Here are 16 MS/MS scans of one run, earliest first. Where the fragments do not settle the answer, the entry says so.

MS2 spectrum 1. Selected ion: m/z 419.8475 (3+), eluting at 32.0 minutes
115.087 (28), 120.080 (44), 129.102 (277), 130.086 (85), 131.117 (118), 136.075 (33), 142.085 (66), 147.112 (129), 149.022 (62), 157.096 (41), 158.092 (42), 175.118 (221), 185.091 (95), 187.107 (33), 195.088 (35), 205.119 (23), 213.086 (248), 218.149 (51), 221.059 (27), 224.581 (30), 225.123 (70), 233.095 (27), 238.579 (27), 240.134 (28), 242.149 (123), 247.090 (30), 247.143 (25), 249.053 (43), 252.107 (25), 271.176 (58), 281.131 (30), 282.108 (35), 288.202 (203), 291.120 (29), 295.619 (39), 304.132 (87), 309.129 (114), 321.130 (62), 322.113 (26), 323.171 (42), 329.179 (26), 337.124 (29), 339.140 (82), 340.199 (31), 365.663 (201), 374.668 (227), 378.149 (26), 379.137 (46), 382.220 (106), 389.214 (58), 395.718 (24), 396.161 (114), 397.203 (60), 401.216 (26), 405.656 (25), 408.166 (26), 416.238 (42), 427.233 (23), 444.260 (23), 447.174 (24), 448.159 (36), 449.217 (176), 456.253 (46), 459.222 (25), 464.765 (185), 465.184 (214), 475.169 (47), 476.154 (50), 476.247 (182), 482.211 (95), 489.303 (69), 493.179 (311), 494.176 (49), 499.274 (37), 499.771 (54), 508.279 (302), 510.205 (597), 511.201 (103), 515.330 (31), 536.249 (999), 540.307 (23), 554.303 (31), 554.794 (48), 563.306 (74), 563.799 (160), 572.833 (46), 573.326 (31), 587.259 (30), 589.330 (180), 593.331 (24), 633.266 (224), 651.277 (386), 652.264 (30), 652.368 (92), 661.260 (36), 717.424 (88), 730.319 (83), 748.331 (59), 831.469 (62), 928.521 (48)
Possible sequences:
* SNHGNPDSC[+58.0055]LR 0.90
Fragment assignments:
158.092 y1-17
175.118 y1
185.091 int PD-28
195.088 int HG
213.086 int PD
221.059 int SC[+58.0055]-28
247.090 b5-17^2+
249.053 int SC[+58.0055]
252.107 int NH
271.176 y2-17
288.202 y2
295.619 b6-17^2+
304.132 b6^2+
309.129 int NHG
321.130 b3-18
322.113 b3-17
339.140 b3
365.663 y6-18^2+
374.668 y6^2+
378.149 b4-18
379.137 b4-17
396.161 b4
449.217 y3
482.211 a5
493.179 b5-17
510.205 b5
536.249 y4
633.266 y5-18
651.277 y5
730.319 y6-18
748.331 y6

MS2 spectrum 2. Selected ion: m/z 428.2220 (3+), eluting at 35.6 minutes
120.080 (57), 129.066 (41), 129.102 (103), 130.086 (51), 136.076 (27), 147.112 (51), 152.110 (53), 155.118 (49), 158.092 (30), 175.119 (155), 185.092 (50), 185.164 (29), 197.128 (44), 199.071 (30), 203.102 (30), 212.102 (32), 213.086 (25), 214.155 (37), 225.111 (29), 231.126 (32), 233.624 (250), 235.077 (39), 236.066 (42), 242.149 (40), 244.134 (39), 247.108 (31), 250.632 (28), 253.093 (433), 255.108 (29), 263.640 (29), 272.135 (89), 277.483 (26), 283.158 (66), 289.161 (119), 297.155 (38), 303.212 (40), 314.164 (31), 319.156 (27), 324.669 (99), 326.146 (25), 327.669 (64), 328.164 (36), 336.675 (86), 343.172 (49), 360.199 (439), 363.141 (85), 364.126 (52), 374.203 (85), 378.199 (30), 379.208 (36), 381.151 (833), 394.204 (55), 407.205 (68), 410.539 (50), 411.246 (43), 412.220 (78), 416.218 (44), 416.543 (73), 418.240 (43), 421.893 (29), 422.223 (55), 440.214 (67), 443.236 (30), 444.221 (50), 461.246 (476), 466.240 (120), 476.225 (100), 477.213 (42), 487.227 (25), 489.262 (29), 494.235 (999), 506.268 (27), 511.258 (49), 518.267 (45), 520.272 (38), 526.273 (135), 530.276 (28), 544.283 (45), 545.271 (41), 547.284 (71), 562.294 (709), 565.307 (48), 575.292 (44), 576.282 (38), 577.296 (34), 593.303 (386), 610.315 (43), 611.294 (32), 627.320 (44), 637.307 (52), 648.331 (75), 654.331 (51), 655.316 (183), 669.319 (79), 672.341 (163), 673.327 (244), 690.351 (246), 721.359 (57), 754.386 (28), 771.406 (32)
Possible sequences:
* DHQIVQTTANR 0.99
Fragment assignments:
158.092 y1-17
175.119 y1
185.092 int TT-18
203.102 int TT
214.155 int QI-28
231.126 y4^2+
242.149 int QI
253.093 b2
272.135 y2-17
289.161 y2
297.155 b5^2+
336.675 y6-18^2+
343.172 y3-17
360.199 y3
363.141 b3-18
364.126 b3-17
379.208 int HQI
381.151 b3
443.236 y4-18
444.221 y4-17
461.246 y4
466.240 a4
476.225 b4-18
477.213 b4-17
494.235 b4
544.283 y5-18
545.271 y5-17
562.294 y5
565.307 a5
575.292 b5-18
576.282 b5-17
593.303 b5
672.341 y6-18
673.327 y6-17
690.351 y6
721.359 b6
771.406 y7-18

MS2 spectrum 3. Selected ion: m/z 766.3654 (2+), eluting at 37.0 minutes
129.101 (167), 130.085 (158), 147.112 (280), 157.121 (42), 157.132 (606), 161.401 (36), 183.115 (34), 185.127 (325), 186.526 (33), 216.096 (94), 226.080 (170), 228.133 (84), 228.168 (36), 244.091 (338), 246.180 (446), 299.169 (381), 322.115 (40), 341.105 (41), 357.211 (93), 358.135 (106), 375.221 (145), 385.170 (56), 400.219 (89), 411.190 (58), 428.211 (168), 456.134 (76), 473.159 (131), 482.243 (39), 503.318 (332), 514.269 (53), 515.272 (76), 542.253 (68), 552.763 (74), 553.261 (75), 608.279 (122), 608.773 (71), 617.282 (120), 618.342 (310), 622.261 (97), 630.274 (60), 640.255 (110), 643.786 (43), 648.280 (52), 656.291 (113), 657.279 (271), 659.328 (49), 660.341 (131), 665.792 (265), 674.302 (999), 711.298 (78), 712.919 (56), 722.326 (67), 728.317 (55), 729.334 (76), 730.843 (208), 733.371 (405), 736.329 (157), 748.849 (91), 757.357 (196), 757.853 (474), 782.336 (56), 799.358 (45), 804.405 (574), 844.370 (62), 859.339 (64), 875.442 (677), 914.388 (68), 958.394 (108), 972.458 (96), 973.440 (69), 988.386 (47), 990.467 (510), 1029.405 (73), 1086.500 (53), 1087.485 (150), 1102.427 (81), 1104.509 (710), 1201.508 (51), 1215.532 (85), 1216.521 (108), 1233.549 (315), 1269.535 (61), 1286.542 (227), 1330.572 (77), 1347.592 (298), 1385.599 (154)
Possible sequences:
* ALNENDAADDKEVK 0.99
Fragment assignments:
129.101 y1-18
130.085 y1-17
147.112 y1
157.132 a2
185.127 b2
216.096 int NE-28
226.080 int NE-18
228.133 int LN
228.168 y2-18
244.091 int NE
246.180 y2
299.169 b3
357.211 y3-18
358.135 int NEN
375.221 y3
400.219 a4
428.211 b4
473.159 int NEND
503.318 y4
542.253 b5
552.763 y10^2+
553.261 y10^2+ isotope
608.279 y11-18^2+
617.282 y11^2+
618.342 y5
640.255 b6-17
657.279 b6
665.792 y12-17^2+
674.302 y12^2+
722.326 y13-17^2+
728.317 b7
730.843 y13^2+
733.371 y6
757.357 precursor-18^2+
757.853 precursor-17^2+
799.358 b8
804.405 y7
875.442 y8
972.458 y9-18
973.440 y9-17
990.467 y9
1029.405 b10
1086.500 y10-18
1087.485 y10-17
1104.509 y10
1215.532 y11-18
1216.521 y11-17
1233.549 y11
1286.542 b12
1330.572 y12-17
1347.592 y12
1385.599 b13

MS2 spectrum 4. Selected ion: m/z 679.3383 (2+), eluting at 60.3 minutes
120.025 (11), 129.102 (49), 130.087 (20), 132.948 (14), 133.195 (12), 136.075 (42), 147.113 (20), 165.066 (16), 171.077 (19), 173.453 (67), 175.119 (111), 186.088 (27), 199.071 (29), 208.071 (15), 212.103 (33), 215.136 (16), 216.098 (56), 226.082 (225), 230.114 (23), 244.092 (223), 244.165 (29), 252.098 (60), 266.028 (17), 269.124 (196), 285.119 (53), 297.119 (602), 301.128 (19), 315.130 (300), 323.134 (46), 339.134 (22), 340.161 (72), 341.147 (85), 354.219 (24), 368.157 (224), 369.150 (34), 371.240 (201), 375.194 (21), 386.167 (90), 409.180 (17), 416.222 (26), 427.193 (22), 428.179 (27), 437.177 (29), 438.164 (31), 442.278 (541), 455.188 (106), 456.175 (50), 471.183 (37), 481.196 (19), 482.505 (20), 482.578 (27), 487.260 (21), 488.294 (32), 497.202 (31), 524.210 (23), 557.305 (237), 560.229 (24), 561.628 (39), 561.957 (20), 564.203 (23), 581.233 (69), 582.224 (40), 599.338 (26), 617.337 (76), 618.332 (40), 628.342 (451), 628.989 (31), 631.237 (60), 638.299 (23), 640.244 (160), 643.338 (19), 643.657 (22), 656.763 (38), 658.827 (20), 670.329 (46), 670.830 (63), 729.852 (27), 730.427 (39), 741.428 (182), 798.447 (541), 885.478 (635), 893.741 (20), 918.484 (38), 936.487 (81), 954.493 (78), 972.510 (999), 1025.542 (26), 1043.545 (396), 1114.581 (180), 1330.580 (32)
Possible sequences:
* ENAASSGLADAPVR 0.99
Fragment assignments:
175.119 y1
186.088 int NA
212.103 int AAS-18
216.098 a2
226.082 b2-18
230.114 int AAS
244.092 b2
297.119 b3-18
315.130 b3
368.157 b4-18
371.240 y3
386.167 b4
442.278 y4
455.188 b5-18
456.175 b5-17
557.305 y5
560.229 b6
628.342 y6
670.329 precursor-18^2+
670.830 precursor-17^2+
741.428 y7
798.447 y8
885.478 y9
954.493 y10-18
972.510 y10
1025.542 y11-18
1043.545 y11
1114.581 y12

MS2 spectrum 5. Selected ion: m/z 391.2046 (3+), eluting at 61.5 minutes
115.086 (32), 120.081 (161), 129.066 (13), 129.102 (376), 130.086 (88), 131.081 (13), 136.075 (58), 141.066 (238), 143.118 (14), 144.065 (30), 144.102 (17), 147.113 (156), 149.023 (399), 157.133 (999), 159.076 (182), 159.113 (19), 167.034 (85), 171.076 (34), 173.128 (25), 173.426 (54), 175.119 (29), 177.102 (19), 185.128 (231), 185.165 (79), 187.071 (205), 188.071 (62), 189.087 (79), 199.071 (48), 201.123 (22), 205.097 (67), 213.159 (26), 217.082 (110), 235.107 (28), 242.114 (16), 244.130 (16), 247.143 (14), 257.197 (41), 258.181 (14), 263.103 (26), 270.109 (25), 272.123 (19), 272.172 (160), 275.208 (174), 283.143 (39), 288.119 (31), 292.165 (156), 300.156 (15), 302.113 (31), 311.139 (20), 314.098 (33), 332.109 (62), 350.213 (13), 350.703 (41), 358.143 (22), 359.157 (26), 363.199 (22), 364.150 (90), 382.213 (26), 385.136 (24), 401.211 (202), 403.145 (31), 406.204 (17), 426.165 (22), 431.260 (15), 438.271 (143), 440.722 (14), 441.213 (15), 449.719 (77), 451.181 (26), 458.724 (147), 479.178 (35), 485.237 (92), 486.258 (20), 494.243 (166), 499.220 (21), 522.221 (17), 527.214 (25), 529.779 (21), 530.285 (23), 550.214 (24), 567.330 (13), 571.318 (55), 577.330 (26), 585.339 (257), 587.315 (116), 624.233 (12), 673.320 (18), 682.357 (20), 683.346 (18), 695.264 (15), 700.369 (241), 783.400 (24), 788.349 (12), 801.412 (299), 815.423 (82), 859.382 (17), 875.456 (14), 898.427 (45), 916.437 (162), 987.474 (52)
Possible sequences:
* ALADTDFYKK 0.99
Fragment assignments:
120.081 immonium F
129.102 y1-18
130.086 y1-17
136.075 immonium Y
147.113 y1
157.133 a2
159.076 int AD-28
185.128 b2
187.071 int AD
189.087 int DT-28
199.071 int DT-18
217.082 int DT
235.107 int DF-28
257.197 y2-18
258.181 y2-17
263.103 int DF
270.109 int ADT-18
275.208 y2
283.143 int FY-28
288.119 int ADT
292.165 int YK
300.156 int LAD
311.139 int FY
314.098 int DTD-18
332.109 int DTD
364.150 int TDF
401.211 y6^2+
403.145 int ADTD
426.165 int DFY
438.271 y3
449.719 y7-18^2+
458.724 y7^2+
479.178 int DTDF
485.237 y8-18^2+
494.243 y8^2+
527.214 int TDFY
567.330 y4-18
585.339 y4
682.357 y5-18
683.346 y5-17
700.369 y5
783.400 y6-18
801.412 y6
898.427 y7-18
916.437 y7
987.474 y8

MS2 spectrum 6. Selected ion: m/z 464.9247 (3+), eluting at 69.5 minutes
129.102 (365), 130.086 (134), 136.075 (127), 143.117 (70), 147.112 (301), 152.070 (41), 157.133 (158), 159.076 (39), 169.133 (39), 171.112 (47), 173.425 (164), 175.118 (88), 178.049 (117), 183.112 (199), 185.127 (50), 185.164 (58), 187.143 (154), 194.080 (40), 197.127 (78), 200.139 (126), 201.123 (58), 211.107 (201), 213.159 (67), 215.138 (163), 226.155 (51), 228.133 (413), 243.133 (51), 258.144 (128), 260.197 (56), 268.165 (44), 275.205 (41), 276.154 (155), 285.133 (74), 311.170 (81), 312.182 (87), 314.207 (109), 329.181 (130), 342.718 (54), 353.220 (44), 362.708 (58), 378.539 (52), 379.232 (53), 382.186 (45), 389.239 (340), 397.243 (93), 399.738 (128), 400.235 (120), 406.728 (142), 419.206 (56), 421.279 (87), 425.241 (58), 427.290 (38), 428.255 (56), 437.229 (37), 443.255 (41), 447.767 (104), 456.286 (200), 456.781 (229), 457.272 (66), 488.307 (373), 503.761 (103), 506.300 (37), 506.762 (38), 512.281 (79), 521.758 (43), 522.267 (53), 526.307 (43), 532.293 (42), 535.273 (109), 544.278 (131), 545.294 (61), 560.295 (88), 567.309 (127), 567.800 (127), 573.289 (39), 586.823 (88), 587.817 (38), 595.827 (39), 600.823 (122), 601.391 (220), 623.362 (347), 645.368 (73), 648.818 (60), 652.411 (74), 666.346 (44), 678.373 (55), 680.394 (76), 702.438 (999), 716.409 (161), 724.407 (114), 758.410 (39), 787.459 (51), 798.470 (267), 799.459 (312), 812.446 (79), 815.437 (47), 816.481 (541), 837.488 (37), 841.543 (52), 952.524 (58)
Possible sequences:
* AGIQADITPHTLR 0.90
Fragment assignments:
175.118 y1
312.182 y5^2+
362.708 y6^2+
503.761 y9-17^2+
512.281 y9^2+
526.307 y4
544.278 b11-18^2+
567.309 y10-18^2+
567.800 y10-17^2+
600.823 b12-18^2+
623.362 y5
724.407 y6
837.488 y7
952.524 y8
Likely also present: LNTLVIEK (2+), giving y1 147.112, b2 228.133, y2 276.154, b3 329.181, y3 389.239, y4 488.307, y5 601.391, y6 702.438, y7 816.481

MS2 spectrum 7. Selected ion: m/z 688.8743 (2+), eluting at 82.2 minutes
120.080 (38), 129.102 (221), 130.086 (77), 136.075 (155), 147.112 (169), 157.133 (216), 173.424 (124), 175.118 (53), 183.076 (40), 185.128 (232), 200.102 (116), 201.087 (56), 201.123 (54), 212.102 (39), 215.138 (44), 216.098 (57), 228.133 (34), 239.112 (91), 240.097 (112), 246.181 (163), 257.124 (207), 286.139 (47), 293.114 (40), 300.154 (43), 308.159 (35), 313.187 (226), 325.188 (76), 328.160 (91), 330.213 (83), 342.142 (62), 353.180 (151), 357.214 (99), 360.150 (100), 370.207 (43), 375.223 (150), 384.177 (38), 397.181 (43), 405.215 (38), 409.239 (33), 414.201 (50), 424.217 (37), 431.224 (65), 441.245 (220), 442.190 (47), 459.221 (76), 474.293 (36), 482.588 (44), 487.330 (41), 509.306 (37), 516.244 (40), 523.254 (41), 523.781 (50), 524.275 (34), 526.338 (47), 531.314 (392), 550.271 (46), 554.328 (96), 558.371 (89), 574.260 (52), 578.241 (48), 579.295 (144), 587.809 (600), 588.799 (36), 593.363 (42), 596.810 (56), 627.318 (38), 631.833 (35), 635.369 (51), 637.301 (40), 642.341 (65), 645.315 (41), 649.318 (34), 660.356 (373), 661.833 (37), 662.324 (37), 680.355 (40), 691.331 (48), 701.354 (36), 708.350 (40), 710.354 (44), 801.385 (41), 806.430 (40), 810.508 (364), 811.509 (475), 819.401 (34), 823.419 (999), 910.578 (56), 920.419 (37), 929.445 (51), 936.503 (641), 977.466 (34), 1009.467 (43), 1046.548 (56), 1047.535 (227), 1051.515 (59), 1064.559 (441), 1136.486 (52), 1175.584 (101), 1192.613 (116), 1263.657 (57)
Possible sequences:
* LAQQLYEGVEVK 0.99
Fragment assignments:
129.102 y1-18
130.086 y1-17
136.075 immonium Y
147.112 y1
157.133 a2
185.128 b2
200.102 int AQ
246.181 y2
257.124 int QQ
286.139 int EGV
293.114 int YE
313.187 b3
328.160 int AQQ
357.214 y3-18
370.207 int QQL
375.223 y3
405.215 int QLY
424.217 b4-17
441.245 b4
474.293 y4
523.781 y9-18^2+
524.275 y9-17^2+
531.314 y5
554.328 b5
587.809 y10-18^2+
596.810 y10^2+
642.341 y6-18
660.356 y6
680.355 precursor-17^2+
823.419 y7
936.503 y8
1046.548 y9-18
1047.535 y9-17
1064.559 y9
1175.584 y10-17
1192.613 y10
1263.657 y11

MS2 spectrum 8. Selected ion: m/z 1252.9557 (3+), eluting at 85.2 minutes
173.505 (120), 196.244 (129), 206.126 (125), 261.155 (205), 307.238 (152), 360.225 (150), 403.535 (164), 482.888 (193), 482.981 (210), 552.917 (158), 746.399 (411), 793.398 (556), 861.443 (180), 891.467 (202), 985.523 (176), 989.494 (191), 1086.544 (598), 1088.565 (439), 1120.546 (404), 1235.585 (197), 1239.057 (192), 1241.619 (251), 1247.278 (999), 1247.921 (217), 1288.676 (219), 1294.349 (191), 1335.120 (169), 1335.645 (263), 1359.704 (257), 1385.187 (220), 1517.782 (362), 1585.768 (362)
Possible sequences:
* KALGTGVDKDGNINSDPVGTNADGTATVVQDGSIEVGGK 0.90
Fragment assignments:
261.155 y3
360.225 y4
746.399 y8
793.398 b16^2+
861.443 y9
891.467 b18^2+
985.523 b10
989.494 y10
1086.544 y23^2+
1088.565 y11
1120.546 b23^2+
1235.585 y26-18^2+
1247.278 precursor-17^3+
1288.676 y13
1359.704 y14
1517.782 y16
1585.768 b16

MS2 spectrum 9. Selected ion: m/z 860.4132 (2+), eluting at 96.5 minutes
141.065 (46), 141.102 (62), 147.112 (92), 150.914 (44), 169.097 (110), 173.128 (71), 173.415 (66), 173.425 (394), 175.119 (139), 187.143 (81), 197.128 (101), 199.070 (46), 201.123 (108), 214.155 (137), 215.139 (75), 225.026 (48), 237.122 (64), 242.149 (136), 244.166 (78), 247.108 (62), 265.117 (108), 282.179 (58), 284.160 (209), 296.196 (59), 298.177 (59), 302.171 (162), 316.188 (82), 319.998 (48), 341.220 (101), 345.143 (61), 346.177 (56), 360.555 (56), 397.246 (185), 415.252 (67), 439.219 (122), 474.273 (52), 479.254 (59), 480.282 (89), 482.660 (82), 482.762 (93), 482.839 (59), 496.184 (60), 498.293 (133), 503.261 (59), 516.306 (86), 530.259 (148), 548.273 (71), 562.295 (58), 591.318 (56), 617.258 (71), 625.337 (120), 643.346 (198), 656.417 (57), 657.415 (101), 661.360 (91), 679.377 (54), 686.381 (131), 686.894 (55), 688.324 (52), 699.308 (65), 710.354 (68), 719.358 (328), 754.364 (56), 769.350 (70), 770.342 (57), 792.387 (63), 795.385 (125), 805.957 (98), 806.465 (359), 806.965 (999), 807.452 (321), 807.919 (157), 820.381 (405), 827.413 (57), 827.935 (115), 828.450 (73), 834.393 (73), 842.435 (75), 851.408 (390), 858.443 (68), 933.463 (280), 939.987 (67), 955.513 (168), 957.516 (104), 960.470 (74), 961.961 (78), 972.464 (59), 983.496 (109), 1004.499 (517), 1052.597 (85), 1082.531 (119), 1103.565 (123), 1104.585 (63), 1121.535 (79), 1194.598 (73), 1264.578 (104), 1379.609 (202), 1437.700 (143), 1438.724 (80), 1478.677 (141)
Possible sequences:
* QLVDC[+58.0055]VAITSENVDR 0.90
Fragment assignments:
175.119 y1
214.155 a2
242.149 b2
284.160 int ITS-18
302.171 int ITS
341.220 b3
439.219 b4-17
503.261 y4
617.258 b5
699.308 b6-17
769.350 b7-18
770.342 b7-17
820.381 y7
851.408 precursor-18^2+
933.463 y8
983.496 b9-18
1004.499 y9
1103.565 y10
1264.578 y11
1379.609 y12
1478.677 y13

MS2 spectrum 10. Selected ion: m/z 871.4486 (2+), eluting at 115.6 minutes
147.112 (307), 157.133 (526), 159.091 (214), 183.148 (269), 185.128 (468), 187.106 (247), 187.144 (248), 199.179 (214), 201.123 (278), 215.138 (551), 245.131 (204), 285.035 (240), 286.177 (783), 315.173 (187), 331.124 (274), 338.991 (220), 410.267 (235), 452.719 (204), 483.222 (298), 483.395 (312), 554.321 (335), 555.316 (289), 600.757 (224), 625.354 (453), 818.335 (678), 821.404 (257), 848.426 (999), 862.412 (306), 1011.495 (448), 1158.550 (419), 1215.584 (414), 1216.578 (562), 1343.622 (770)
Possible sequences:
* TLAIGAGFYPVYQEGR 0.90
Fragment assignments:
187.144 a2
215.138 b2
286.177 b3
848.426 y7
1011.495 y8
1158.550 y9
1215.584 y10
1216.578 y10 isotope
1343.622 y12

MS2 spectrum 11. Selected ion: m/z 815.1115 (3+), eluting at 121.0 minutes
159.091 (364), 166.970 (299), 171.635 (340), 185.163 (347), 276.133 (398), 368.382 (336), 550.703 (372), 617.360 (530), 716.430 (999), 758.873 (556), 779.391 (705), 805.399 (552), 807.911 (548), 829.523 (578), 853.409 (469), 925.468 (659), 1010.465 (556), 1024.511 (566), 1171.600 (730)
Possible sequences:
* IGKLEHFFTPDTEVIVALSAQK 0.60
Fragment assignments:
617.360 y6
716.430 y7
807.911 b14^2+
829.523 y8

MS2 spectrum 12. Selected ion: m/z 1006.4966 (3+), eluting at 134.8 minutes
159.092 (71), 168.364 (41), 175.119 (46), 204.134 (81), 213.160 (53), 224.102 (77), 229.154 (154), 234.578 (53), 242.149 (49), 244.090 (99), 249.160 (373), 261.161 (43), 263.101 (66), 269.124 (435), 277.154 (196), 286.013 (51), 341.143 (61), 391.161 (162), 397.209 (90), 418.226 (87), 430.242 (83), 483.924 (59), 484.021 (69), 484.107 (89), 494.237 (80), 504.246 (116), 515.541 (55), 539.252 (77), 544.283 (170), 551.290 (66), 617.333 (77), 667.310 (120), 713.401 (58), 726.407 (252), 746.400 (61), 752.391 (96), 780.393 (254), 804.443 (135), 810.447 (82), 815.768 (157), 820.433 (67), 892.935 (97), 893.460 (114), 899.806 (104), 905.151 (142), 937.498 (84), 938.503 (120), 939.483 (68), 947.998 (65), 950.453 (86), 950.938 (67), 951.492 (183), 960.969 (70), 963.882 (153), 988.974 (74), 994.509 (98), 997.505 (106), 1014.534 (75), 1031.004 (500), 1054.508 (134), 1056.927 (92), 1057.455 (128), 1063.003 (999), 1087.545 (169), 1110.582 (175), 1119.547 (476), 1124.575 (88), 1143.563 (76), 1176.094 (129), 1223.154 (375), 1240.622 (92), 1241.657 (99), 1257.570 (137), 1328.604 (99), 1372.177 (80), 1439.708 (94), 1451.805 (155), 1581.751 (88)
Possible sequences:
* YIFDQILPQDM[+15.9949]VDENTKFFINPTGR 0.99
Fragment assignments:
175.119 y1
249.160 a2
277.154 b2
341.143 int PQD
391.161 int FDQ
430.242 y4
504.246 int IFDQ
539.252 b4
544.283 y5
667.310 b5
780.393 b6
804.443 y7
892.935 y15^2+
950.453 y16^2+
1031.004 y18-64^2+
1063.003 y18^2+
1087.545 y19-64^2+
1119.547 y19^2+
1176.094 y20^2+

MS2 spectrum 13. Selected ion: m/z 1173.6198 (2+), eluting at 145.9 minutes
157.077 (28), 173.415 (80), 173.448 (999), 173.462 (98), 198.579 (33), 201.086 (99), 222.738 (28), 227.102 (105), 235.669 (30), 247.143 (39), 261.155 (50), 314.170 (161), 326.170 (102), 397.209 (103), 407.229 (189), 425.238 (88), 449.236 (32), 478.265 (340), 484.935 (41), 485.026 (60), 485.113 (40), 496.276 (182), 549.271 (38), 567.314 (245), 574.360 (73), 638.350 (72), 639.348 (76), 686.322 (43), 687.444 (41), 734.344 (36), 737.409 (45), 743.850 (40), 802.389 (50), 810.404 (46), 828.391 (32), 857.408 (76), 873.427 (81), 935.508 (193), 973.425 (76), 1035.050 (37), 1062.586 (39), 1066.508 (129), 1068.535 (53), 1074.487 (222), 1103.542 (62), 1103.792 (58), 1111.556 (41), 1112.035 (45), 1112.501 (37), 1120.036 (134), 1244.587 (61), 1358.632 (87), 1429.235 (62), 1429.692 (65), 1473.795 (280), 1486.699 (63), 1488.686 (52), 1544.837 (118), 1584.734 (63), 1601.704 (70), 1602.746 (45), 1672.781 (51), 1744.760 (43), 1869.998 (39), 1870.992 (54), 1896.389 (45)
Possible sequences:
* AELYPEVAPNTVNNFISLINK 0.90
Fragment assignments:
201.086 b2
261.155 y2
314.170 b3
326.170 int PEV
397.209 int PEVA
574.360 y5
687.444 y6
737.409 y13^2+
802.389 b7
873.427 b8
935.508 y17^2+
1062.586 y9
1066.508 b10-18
1473.795 y13
1544.837 y14
1869.998 y17
1870.992 y17 isotope

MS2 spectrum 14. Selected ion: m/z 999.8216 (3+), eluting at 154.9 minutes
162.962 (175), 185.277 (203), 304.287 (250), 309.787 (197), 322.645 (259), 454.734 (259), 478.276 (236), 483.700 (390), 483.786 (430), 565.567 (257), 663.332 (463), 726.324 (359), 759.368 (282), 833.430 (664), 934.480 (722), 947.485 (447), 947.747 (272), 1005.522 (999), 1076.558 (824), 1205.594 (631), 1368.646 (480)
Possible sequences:
* C[+58.0055]KVLEIDGGNAMVQLYEAATGINLDSSK 0.90
Fragment assignments:
663.332 y6
833.430 y8
934.480 y9
947.485 y18-17^2+
1005.522 y10
1076.558 y11
1205.594 y12
1368.646 y13

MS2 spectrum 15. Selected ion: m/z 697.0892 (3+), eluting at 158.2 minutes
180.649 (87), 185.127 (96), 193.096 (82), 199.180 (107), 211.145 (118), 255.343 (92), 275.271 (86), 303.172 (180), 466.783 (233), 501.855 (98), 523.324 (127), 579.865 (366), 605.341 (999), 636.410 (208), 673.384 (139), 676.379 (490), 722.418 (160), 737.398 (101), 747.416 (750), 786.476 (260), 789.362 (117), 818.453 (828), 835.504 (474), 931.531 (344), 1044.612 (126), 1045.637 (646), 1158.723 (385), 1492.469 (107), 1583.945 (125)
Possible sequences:
* IIGPNAAVVPLIIAAAPYIGR 0.90
Fragment assignments:
185.127 int IA
199.180 a2
211.145 int PL
303.172 y5^2+
605.341 y5
676.379 y6
747.416 y7
818.453 y8
835.504 b9
931.531 y9
1044.612 y10
1045.637 b11
1158.723 b12

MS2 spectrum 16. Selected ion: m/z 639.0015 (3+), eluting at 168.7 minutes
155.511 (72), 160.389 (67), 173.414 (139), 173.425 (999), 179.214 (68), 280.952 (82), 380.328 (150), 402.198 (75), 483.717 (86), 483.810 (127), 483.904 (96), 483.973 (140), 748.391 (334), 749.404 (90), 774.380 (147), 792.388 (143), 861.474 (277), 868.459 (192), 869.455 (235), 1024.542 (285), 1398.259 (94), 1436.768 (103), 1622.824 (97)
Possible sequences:
* TQATGYGLVYILDEMLK 0.90
Fragment assignments:
402.198 b4
748.391 y6
774.380 b8-18
792.388 b8
861.474 y7
1024.542 y8

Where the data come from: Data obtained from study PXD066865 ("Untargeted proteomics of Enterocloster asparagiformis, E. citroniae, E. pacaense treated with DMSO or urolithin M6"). Recorded for this sample: material: cell lysate; treatment: vehicle (DMSO); time: 4 h. The proteins were cleaved with trypsin. For these measurements the instrument was Orbitrap Fusion.